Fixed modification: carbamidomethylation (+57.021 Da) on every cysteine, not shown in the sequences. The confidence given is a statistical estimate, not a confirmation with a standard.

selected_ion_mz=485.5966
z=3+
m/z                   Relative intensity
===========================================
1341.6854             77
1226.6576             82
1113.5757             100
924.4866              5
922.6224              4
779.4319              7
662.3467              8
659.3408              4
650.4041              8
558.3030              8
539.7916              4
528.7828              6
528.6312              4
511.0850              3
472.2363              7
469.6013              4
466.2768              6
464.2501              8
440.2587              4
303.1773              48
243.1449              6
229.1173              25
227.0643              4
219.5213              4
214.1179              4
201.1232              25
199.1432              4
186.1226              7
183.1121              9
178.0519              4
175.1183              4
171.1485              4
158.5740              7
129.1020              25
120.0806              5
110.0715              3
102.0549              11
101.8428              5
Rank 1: IDLGLGRAPGSDQR (secure)
Formula: C60H103N21O21
Calculated mass: 1453.7637 Da
Mass error: +2.9 ppm
Intensity explained: 70%
Bonds covered: 7 of 13
Organism: Escherichia coli
Annotated peaks:
175.1183,y1
201.1232,a2
229.1173,b2
303.1773,y2
472.2363,y9++
528.7828,y10++
662.3467,y13-H2O++
779.4319,b8-NH3
1113.5757,y11
1226.6576,y12
1341.6854,y13

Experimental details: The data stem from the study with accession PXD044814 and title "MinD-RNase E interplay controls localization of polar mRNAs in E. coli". Source organism: Escherichia coli. Conditions of this sample: strain: chi1488 (minicell-producing); material: minicells (cell poles); extract: anti-GFP pull-down of MS2-GFP-bound RNA, on-bead tryptic digest. The protease used was trypsin. Spectrometer: Q Exactive Plus. Fragment m/z values are singly charged equivalents where a charge could be assigned, and as recorded otherwise.